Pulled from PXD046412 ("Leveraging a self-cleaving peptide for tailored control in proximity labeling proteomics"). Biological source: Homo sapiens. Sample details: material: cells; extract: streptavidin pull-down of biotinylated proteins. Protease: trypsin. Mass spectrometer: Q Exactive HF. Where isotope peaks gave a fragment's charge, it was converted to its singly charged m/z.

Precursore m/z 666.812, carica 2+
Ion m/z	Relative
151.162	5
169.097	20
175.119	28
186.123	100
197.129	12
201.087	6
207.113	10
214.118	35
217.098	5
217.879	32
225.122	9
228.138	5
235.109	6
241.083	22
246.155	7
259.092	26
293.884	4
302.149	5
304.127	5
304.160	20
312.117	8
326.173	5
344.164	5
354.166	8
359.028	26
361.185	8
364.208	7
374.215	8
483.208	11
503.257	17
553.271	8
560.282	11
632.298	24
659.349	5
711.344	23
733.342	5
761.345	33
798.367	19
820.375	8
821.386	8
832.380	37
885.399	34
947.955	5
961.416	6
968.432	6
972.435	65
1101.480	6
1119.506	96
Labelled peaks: y1 +R 175.12 | y5 553.27 | y7 +GT 711.34 | y8 +S 798.37 | y9 +S 885.40 | y10 +S 972.44 | y11 +F 1119.51 | b2 +NV 214.12 | b3 +F 361.19 | b11 1101.48 | y3-17 302.15 | b3-17 344.16 | a2 186.12 | int FS-28 207.11 | int FS-18 217.10 | int FS 235.11
Putative peptide: NVFSSSGTSFSGR [0.99]
Mods: none | Chemical formula: C56H85N17O21 | Theoretical neutral mass: 1331.6106 Da | Share of listed intensity explained: 52% | Protein: Nuclear pore complex protein Nup153 (NUP153, P49790) | Protein positions: 1453-1465 | Measured neutral mass: 1331.609 Da | Residues whose order the peaks leave open: N1-V2, G7-T8, S9-S11